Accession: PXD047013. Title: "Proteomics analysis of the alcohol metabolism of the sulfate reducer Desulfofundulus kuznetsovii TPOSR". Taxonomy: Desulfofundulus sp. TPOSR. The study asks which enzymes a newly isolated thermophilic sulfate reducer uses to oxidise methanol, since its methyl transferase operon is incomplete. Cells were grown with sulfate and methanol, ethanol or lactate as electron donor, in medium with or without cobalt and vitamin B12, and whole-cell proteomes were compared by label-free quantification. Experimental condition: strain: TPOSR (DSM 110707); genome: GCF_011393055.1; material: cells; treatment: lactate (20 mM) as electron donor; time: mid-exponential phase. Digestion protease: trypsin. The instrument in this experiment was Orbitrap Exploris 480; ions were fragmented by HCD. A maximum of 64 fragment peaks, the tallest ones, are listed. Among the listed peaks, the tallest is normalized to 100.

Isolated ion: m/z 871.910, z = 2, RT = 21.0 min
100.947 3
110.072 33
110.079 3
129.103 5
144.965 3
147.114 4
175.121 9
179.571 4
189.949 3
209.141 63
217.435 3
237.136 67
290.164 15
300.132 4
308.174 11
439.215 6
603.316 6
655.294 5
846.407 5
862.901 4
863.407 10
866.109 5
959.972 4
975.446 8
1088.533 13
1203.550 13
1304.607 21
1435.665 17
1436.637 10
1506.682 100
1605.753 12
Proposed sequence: HVAMTDLENEEAVER
Match confidence: firm
Calculated monoisotopic mass: 1741.7941 Da
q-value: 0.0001
From protein: GTPase Obg (obg, A0A1M6FI30)
Position in protein: 382-396
Stretches of unproven order: N9-E10, E11-E14
Marked peaks:
- imm. H, 110.07
- y1, 175.12
- a2, 209.14
- b2, 237.14
- b3-H2O, 290.16
- b3, 308.17
- b4, 439.22
- y5, 603.32
- b6, 655.29
- y7, 846.41
- parent-H2O 2+, 862.90
- parent-NH3 2+, 863.41
- y8, 975.45
- y9, 1088.53
- y10, 1203.55
- y11, 1304.61
- y12, 1435.67
- y13, 1506.68
- y14, 1605.75